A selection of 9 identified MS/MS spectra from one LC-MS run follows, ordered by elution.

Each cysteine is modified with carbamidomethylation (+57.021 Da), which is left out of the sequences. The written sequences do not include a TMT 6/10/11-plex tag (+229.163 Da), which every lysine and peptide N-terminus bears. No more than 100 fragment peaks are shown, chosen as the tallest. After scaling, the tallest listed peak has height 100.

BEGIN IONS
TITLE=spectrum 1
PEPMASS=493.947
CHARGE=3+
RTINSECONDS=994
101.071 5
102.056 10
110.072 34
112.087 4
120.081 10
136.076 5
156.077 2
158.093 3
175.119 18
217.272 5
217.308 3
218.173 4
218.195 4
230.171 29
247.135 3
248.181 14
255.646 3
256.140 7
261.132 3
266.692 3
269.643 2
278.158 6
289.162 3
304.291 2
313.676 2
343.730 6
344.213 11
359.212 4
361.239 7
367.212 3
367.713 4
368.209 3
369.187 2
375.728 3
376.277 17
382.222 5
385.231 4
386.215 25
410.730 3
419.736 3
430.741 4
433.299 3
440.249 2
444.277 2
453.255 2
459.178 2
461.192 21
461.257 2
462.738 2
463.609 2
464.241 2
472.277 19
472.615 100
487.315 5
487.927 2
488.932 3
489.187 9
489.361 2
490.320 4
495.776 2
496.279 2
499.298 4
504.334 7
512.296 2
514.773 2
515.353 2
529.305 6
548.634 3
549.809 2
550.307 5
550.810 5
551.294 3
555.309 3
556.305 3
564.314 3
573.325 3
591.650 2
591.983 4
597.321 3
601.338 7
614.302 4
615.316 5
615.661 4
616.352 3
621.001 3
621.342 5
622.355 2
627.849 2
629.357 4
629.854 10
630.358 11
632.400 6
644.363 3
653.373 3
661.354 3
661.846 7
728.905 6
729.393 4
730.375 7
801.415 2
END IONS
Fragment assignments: {"y1 +R": 175.119, "y2^2 +K": 266.692, "y4^2 +AM[Oxidation]": 375.728, "y5^2 +E": 440.249, "b1 +E": 359.212, "b3 +IE": 601.338, "b4 +E": 730.375, "b5 +A": 801.415, "y1-NH3": 158.093, "y2-NH3": 515.353, "y4-CH4SO^2": 343.730, "y4-NH3^2": 367.212, "prec-CH4SO^3": 472.615, "Imm-E": 102.056, "Imm-R-NH3": 112.087, "cleaved tag": 230.171}
Proposed peptide: EIEEAM[Oxidation]KR
Reliability: 90%

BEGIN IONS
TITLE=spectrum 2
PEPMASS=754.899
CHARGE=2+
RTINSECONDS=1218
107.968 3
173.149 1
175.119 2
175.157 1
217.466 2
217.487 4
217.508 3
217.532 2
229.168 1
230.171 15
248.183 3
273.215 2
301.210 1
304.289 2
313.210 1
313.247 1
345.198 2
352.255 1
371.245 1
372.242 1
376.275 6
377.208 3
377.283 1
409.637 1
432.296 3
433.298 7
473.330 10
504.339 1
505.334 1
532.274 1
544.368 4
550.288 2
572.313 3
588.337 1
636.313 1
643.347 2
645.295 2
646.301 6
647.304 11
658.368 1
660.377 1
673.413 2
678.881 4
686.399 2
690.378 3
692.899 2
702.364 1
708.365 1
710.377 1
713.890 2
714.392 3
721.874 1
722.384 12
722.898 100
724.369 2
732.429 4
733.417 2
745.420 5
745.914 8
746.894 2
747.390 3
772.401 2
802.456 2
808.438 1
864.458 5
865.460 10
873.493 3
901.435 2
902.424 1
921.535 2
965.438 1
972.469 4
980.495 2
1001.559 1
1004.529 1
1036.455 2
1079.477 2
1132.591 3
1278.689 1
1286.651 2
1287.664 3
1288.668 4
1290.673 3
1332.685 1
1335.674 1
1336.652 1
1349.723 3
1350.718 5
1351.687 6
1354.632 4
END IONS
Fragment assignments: {"y1 +K": 376.275, "y2 +P": 473.330, "y3 +A": 544.368, "y4 +E": 673.413, "y5 +E": 802.456, "y6 +A": 873.493, "y7 +Q": 1001.559, "y8 +M": 1132.591, "b1 +M[Oxidation]": 377.208, "b3 +MQ": 636.313, "b6 +AEE": 965.438, "b7 +A": 1036.455, "b3-CH4SO": 572.313, "b4-CH4SO": 643.347, "b6-CH4SO": 901.435, "b7-CH4SO": 972.469, "prec-CH4SO^2": 722.898, "cleaved tag": 230.171}
Proposed peptide: M[Oxidation]MQAEEAPK
Reliability: 90%

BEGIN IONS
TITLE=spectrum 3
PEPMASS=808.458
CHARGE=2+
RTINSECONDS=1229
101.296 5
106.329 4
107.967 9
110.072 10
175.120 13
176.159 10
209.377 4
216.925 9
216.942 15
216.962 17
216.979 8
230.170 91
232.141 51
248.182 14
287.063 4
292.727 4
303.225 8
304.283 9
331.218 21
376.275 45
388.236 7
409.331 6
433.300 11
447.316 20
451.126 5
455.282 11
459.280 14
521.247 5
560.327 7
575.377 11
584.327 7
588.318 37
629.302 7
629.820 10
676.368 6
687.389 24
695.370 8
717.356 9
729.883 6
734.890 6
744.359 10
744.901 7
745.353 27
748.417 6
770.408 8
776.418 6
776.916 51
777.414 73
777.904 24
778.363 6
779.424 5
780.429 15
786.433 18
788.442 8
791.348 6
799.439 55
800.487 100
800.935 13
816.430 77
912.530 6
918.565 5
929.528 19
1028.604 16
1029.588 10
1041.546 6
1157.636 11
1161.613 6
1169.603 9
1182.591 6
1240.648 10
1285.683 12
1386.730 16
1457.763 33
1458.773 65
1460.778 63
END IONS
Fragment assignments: {"y1 +K": 376.275, "y2 +A": 447.316, "y3 +Q": 575.377, "y6 +PGA": 800.487, "y7 +E": 929.528, "y8 +V": 1028.604, "y9 +E": 1157.636, "y11 +GA": 1285.683, "b1 +T": 331.218, "b2 +G": 388.236, "b3 +A": 459.280, "b4 +E": 588.318, "b5 +V": 687.389, "b6 +E": 816.430, "b9 +PGA": 1041.546, "b10 +Q": 1169.603, "b11 +A": 1240.648, "a1": 303.225, "a4": 560.327, "a6": 788.442, "prec-H2O^2": 799.439, "cleaved tag": 230.170}
Proposed peptide: TGAEVEPGAQAK
Reliability: 99%

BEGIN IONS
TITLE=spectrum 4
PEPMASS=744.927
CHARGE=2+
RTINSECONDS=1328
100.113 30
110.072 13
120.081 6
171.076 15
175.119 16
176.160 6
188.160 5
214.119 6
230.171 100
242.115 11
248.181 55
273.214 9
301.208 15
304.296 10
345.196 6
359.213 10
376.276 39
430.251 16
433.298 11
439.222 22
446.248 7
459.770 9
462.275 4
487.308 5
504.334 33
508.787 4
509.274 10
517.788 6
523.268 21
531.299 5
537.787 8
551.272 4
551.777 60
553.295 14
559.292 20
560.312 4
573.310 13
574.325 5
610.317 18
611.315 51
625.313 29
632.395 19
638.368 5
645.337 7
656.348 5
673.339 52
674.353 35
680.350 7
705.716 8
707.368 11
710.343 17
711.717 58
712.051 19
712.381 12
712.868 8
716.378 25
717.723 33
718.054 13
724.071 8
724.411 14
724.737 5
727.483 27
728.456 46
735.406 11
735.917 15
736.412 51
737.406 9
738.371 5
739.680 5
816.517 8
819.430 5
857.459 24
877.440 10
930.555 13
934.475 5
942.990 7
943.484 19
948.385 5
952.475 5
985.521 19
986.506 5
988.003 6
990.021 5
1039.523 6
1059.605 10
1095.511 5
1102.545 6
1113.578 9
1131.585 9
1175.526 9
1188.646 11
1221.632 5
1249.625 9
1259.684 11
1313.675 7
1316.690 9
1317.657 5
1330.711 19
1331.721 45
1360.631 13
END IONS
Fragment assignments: {"y1 +K": 376.276, "y2 +Q": 504.334, "y3 +Q": 632.395, "y5 +AL": 816.517, "y6 +N": 930.555, "y7 +E": 1059.605, "y8 +E": 1188.646, "b1 +A": 301.208, "b2 +E": 430.251, "b3 +E": 559.292, "b4 +N": 673.339, "b6 +AL": 857.459, "b7 +Q": 985.521, "b8 +Q": 1113.578, "y2-NH3": 487.308, "y4-NH3": 728.456, "a1": 273.214, "a3": 531.299, "prec-H2O^2": 735.917, "prec-NH3^2": 736.412, "cleaved tag": 230.171}
Proposed peptide: AEENALQQK
Reliability: 99%

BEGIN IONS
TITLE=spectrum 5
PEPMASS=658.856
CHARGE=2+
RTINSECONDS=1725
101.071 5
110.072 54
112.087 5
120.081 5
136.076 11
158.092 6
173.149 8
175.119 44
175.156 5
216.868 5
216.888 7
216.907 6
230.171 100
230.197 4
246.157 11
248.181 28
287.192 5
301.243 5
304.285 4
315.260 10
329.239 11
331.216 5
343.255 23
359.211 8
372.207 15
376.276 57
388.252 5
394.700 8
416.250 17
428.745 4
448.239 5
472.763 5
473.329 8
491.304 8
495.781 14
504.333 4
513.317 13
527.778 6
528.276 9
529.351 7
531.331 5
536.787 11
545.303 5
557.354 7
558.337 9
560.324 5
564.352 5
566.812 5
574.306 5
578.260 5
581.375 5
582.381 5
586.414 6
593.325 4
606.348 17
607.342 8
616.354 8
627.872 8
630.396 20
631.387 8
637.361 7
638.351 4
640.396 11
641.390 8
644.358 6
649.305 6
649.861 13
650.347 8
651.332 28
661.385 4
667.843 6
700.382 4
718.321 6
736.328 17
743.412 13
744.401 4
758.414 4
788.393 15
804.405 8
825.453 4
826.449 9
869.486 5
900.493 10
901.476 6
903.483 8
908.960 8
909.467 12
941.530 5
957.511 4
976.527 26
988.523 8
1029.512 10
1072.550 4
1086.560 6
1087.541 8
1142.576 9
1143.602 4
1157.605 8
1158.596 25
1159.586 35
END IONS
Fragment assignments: {"y1 +R": 175.119, "y5": 581.375, "b1 +G": 287.192, "b3 +MC": 578.260, "b4 +A": 649.305, "b5 +S": 736.328, "b8 +PPV": 1029.512, "b9 +I": 1142.576, "y1-NH3": 158.092, "y5-NH3": 564.352, "b5-H2O": 718.321, "prec-H2O^2": 649.861, "prec-NH3^2": 650.347, "Imm-R-NH3": 112.087, "cleaved tag": 230.171}
Proposed peptide: GMCASPPVIR
Reliability: 90%
Likely also present: GTFAHLSELHCDK, charge 3, m/z 658.35; its peaks: y1 376.276, y2 491.304, b4 606.348, y3 651.332, y4 788.393, y5 901.476

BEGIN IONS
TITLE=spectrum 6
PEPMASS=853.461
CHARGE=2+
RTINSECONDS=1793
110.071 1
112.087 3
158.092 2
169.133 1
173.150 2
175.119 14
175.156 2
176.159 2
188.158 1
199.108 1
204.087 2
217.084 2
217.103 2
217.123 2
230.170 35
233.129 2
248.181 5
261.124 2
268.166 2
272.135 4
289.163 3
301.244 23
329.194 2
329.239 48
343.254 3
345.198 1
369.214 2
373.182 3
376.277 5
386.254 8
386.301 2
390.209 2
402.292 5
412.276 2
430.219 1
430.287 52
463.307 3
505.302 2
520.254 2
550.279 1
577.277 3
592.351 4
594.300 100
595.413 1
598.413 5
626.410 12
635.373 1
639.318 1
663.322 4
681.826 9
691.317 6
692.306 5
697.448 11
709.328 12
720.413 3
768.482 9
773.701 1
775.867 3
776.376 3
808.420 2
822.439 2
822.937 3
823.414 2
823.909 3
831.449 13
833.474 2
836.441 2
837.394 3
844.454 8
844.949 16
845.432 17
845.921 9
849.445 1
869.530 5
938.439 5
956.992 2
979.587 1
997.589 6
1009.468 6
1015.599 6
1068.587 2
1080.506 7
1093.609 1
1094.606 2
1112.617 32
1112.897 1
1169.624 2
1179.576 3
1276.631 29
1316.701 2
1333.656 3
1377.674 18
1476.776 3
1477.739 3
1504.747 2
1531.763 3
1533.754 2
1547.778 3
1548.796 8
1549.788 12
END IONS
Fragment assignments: {"y1 +R": 175.119, "y2 +N": 289.163, "y3 +T": 390.209, "y5 +GF": 594.300, "y6 +D": 709.328, "y7 +Q": 837.394, "y8 +T": 938.439, "y9 +A": 1009.468, "y10 +A": 1080.506, "y11 +V": 1179.576, "y12 +P": 1276.631, "y13 +T": 1377.674, "b1 +V": 329.239, "b2 +T": 430.287, "b4 +PV": 626.410, "b5 +A": 697.448, "b6 +A": 768.482, "b7 +T": 869.530, "b8 +Q": 997.589, "b9 +D": 1112.617, "b11 +GF": 1316.701, "y1-NH3": 158.092, "y2-NH3": 272.135, "y3-NH3": 373.182, "y4-NH3": 520.254, "y5-NH3": 577.277, "y6-H2O": 691.317, "y6-NH3": 692.306, "b2-H2O": 412.276, "b8-H2O": 979.587, "b9-H2O": 1094.606, "a1": 301.244, "a2": 402.292, "a4": 598.413, "prec-H2O^2": 844.454, "prec-NH3^2": 844.949, "internal TP": 199.108, "internal PVA": 268.166, "internal TPVA": 369.214, "Imm-R-NH3": 112.087, "cleaved tag": 230.170}
Proposed peptide: VTPVAATQDGFTNR
Reliability: 99%

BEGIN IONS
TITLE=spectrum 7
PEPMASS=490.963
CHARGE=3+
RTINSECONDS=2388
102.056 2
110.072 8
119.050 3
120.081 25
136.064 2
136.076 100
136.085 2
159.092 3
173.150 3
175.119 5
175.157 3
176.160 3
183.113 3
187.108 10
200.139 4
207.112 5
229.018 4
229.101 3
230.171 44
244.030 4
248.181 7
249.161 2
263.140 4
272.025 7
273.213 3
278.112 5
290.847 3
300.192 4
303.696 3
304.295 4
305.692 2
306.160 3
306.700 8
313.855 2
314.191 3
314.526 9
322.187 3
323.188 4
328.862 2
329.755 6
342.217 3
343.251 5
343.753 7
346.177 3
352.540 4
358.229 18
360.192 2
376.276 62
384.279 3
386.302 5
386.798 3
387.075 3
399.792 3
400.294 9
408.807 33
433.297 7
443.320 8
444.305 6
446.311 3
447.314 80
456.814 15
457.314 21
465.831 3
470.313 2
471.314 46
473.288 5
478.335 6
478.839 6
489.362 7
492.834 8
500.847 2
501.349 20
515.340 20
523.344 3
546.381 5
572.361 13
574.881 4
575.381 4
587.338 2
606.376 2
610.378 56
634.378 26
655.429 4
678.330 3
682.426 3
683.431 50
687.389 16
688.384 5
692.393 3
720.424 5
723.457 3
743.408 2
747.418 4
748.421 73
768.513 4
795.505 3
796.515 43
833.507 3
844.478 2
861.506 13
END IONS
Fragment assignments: {"y1 +K": 376.276, "y2 +A": 447.314, "y3 +Y": 610.378, "y3^2": 305.692, "y4 +I": 723.457, "b1 +Q": 358.229, "b2 +L": 471.314, "b3 +Y": 634.378, "b4 +N": 748.421, "b5 +I": 861.506, "b5-NH3": 844.478, "a2": 443.320, "a4": 720.424, "a5": 833.507, "internal YN": 278.112, "Imm-Y": 136.076, "cleaved tag": 230.171}
Proposed peptide: QLYNIYAK
Reliability: 99%

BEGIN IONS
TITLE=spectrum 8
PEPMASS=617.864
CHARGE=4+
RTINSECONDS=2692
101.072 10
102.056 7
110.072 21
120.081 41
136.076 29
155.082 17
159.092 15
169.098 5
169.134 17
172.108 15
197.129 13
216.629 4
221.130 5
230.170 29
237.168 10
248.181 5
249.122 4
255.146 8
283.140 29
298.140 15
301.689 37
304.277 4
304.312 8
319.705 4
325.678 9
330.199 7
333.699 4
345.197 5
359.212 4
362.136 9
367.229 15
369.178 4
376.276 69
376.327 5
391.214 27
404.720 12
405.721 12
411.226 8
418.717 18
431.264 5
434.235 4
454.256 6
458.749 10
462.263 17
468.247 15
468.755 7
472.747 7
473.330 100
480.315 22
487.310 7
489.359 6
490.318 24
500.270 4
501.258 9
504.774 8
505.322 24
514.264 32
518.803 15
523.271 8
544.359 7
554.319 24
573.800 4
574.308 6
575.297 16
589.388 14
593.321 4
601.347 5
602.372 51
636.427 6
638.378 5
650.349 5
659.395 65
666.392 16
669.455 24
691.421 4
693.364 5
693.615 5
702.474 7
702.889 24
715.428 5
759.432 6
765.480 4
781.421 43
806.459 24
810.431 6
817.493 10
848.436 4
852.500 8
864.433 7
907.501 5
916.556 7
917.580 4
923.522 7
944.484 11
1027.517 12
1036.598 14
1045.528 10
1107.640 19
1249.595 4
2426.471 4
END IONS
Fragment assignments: {"y1 +K": 376.276, "y2 +P": 473.330, "y2^2": 237.168, "y4 +PV": 669.455, "b5": 810.431, "b5^2": 405.721, "b6 +L": 923.522, "b6^2": 462.263, "b7 +L": 1036.598, "b7^2": 518.803, "b8 +A": 1107.640, "b8^2": 554.319, "b11^2 +PAE": 702.889, "b12^2 +I": 759.432, "internal PGQ": 283.140, "internal PAE": 298.140, "internal APAE": 369.178, "internal PAEI": 411.226, "Imm-Q": 101.072, "Imm-E": 102.056, "Imm-H": 110.072, "cleaved tag": 230.170}
Proposed peptide: NLESHLLAPAEIPGQPVPK
Reliability: 99%
Likely also present: HLWDYTFGPEK, charge 3, m/z 617.67; its peaks: b2 480.315, y2 505.322, y3 602.372, y4 659.395, b3 666.392, b4 781.421, y5 806.459, b5 944.484, b6 1045.528

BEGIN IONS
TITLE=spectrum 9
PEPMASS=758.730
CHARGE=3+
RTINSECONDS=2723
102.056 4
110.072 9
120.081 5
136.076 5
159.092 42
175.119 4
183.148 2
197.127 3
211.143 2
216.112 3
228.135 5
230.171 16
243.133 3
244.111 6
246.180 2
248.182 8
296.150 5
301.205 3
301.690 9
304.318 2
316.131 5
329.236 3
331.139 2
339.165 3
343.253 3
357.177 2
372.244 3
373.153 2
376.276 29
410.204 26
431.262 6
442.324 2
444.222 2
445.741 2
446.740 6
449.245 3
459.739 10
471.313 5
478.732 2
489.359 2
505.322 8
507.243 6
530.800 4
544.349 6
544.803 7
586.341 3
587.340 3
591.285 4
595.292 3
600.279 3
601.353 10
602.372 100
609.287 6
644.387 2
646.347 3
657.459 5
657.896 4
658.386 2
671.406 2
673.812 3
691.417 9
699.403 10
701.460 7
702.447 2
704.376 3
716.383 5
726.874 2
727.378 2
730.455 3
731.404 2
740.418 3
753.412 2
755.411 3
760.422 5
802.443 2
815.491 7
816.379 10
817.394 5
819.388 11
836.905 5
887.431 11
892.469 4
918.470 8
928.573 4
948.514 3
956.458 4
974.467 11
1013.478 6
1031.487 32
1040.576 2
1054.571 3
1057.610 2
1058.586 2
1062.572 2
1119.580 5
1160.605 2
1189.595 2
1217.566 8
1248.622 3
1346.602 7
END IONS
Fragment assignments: {"y1 +K": 376.276, "y2 +E": 505.322, "y3 +P": 602.372, "y3^2": 301.690, "y5 +NV": 815.491, "y6 +L": 928.573, "y7 +E": 1057.610, "b1 +A": 301.205, "b2 +A": 372.244, "b3 +V": 471.313, "b4 +D": 586.341, "b7 +DDA": 887.431, "b8 +S": 974.467, "b9 +G": 1031.487, "b10 +W": 1217.566, "b11 +E": 1346.602, "y7-NH3": 1040.576, "b8-H2O": 956.458, "b9-H2O": 1013.478, "internal VP": 197.127, "internal LN": 228.135, "internal EL": 243.133, "internal WE": 316.131, "internal SGW": 331.139, "internal ELN-H2O": 339.165, "internal ELN": 357.177, "internal GWE": 373.153, "Imm-E": 102.056, "Imm-W": 159.092, "cleaved tag": 230.171}
Proposed peptide: AAVDDDASGWELNVPEK
Reliability: 99%

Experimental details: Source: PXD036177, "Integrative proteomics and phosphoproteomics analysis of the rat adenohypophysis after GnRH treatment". In terms of species, the sample is from Rattus norvegicus. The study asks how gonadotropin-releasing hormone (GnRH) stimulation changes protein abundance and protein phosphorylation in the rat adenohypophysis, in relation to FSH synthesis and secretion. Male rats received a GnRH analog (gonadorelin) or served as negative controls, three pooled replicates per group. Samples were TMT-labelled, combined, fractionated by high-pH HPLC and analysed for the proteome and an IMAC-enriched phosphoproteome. The protease used was trypsin. For these measurements the instrument was Q Exactive HF and fragmentation was done by HCD.